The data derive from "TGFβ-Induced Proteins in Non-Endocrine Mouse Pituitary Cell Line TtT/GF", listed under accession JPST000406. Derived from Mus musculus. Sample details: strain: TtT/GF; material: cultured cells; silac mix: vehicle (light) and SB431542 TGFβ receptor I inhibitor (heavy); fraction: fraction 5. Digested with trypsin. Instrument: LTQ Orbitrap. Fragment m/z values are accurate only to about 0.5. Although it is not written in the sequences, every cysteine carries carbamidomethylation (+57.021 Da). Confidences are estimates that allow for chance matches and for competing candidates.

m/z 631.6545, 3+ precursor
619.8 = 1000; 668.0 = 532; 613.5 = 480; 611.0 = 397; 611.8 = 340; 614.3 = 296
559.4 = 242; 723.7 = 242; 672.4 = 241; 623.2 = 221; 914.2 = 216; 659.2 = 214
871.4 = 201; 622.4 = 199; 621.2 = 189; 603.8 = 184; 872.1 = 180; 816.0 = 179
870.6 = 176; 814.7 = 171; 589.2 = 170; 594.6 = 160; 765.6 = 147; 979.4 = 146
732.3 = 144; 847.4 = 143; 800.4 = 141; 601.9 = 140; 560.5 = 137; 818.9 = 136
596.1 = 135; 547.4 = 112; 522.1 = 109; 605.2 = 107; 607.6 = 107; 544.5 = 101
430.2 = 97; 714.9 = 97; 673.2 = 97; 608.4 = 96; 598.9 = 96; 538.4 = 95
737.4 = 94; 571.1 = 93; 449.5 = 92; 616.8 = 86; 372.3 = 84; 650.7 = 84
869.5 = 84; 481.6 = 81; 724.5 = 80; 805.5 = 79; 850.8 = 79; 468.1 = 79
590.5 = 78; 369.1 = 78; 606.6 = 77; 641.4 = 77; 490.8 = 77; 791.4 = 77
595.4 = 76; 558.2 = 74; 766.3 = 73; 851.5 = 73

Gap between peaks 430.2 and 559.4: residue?
A residue mass of 129.0, that of glutamate (E), matches the observed gap of 129.2.

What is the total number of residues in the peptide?
Its length is 15 residues.

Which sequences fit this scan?
LQHQTELENQLEYNK(+6) (prob. 0.99)

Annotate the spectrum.
668.0 (b11²⁺), 611.0 (b10²⁺), 559.4 (y4), 672.4 (y5), 979.4 (b8), 732.3 (b12²⁺), 800.4 (y6), 547.4 (b9²⁺), 430.2 (y3), 673.2 (y5 13C), 737.4 (b6)

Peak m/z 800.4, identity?
Peak at m/z 800.4, assigned y6: the last 6 residues (QLEYNK), charge 1+.